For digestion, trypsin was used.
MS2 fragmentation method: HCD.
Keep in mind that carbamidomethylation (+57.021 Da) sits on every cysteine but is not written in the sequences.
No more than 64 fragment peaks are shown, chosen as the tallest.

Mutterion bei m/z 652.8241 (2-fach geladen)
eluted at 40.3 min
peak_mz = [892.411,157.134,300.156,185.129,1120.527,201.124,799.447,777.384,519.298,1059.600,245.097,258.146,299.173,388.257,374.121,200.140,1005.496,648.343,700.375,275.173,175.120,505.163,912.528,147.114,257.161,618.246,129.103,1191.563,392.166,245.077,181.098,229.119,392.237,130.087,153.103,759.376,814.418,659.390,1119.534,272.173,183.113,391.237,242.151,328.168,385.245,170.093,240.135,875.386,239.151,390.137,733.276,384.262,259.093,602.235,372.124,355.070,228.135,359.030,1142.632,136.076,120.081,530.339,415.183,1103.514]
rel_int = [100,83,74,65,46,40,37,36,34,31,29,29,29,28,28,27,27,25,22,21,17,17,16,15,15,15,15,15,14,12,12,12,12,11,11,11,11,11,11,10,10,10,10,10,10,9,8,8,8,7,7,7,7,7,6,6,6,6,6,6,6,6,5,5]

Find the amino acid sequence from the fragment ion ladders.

The uncharged mass of the precursor at m/z 652.8241 (2+) is 1303.634 Da.

The y series is read from the C-terminus and starts from water plus a proton (19.018):
y1 147.114: +128.096 = K
y2 275.173: +128.059 = Q
y3 388.257: +113.084 = L/I
y4 519.298: +131.041 = M
y5 648.343: +129.045 = E
y6 777.384: +129.041 = E
y7 892.411: +115.027 = D
y8 1005.496: +113.085 = L/I
y9 1120.527: +115.031 = a gap consistent with D
y10 1191.563: +71.036 = A
What is left from the last y ion to MH+: 113.08 = L/I

b series from the N-terminal end, starting value H+ (1.007):
b2 185.129: +184.122 = perhaps A + L/I (order unknown)
b3 300.156: +115.027 = a gap consistent with D

These steps get as far as LA<gap 115.027>LDEEMLQK, leaving the gaps open. Any L could be I.

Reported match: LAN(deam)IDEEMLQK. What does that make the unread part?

115.027 Da is N(deam), whose residues add up to 115.027.
The peptide's calculated mass is 1303.633 Da.

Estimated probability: 99%
Marked peaks: {"129.103": "y1-H2O", "130.087": "y1-NH3", "147.114": "y1", "157.134": "a2", "185.129": "b2", "201.124": "int N(deam)I-CO", "229.119": "int N(deam)I", "242.151": "int LQ", "245.077": "int DE", "257.161": "y2-H2O", "258.146": "y2-NH3", "259.093": "int EE", "275.173": "y2", "300.156": "b3", "372.124": "int EEM-H2O", "374.121": "int DEE", "388.257": "y3", "390.137": "int EEM", "415.183": "int AN(deam)ID", "505.163": "int DEEM", "519.298": "y4", "648.343": "y5", "759.376": "y6-H2O", "777.384": "y6", "875.386": "y7-NH3", "892.411": "y7", "1005.496": "y8", "1120.527": "y9", "1191.563": "y10"}